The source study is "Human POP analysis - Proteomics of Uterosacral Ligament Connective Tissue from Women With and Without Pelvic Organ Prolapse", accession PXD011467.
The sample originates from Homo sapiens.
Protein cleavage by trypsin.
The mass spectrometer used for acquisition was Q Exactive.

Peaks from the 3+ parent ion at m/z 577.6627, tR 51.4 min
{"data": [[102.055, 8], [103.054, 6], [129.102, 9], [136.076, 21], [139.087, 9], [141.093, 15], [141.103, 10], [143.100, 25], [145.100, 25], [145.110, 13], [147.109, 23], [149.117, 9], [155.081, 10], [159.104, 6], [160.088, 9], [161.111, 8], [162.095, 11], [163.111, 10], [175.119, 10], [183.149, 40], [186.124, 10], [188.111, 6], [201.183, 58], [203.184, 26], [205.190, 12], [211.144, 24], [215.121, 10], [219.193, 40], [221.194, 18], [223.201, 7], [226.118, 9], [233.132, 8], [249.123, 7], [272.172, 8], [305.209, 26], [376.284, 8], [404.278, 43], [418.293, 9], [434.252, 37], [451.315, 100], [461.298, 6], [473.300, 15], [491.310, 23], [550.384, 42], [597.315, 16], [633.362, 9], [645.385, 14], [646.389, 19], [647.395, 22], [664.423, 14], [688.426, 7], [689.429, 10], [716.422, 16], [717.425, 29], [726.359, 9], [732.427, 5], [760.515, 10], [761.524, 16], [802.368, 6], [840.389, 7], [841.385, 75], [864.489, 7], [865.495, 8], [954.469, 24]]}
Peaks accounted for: 451.32 -> y1 | 841.39 -> b4 | 550.38 -> y2 | 434.25 -> b1 | 305.21 -> cleaved tag | 954.47 -> b5 | 647.40 -> y3-17 | 136.08 -> Y immonium | 597.32 -> b2 | 664.42 -> y3 | 726.36 -> b3 | 102.06 -> E immonium
Likeliest peptide: (itraq8)-EYQ(deam)DLLNVK(itraq8) (99%)
Elemental formula: C64[13C]14H127N17[15N]2O24 | Calculated monoisotopic mass: 1729.9712 Da | Mass error: -2.8 ppm | Stretches of unproven order: none